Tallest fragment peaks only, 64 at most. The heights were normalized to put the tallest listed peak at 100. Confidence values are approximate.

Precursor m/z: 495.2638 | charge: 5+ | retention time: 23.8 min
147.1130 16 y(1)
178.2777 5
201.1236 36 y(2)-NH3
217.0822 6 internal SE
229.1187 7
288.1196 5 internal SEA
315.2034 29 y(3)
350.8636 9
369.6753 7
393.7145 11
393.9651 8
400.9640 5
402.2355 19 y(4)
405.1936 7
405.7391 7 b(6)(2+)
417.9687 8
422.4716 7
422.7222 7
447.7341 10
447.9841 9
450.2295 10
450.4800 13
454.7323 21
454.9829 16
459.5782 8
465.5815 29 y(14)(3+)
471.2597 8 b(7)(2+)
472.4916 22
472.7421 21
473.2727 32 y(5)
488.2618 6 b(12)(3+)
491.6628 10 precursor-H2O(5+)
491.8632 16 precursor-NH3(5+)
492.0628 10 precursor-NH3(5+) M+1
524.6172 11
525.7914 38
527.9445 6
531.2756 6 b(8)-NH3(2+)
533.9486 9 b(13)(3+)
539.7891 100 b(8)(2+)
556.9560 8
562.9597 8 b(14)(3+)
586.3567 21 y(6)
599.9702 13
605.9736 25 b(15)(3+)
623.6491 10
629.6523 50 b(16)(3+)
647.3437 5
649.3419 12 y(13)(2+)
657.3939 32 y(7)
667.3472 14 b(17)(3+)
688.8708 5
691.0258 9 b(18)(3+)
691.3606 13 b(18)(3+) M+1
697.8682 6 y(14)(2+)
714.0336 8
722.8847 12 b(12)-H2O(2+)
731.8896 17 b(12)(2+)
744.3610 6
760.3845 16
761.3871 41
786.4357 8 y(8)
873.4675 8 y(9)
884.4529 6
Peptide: RLQQQRMHPSLSHSEALASPAK
Confidence in the match: 99%
Also possible: none
Formula: C104H174N36O32S; Monoisotopic mass: 2471.2816 Da; Intensity explained: 60%; Backbone bonds with an ion: 13 of 21; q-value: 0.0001; Observed mass: 2471.283 Da; Order not shown by the fragments: R1-R6, S10-S12, P20-A21

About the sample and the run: The study covers Homo sapiens and Mus musculus. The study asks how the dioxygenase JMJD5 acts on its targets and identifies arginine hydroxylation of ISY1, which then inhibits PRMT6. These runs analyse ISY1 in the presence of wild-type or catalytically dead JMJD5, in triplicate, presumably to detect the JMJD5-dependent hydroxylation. Sample conditions: genotype: JMJD5 wild type. The sample was digested using trypsin. Fragmentation: HCD; instrument: Orbitrap Fusion Lumos.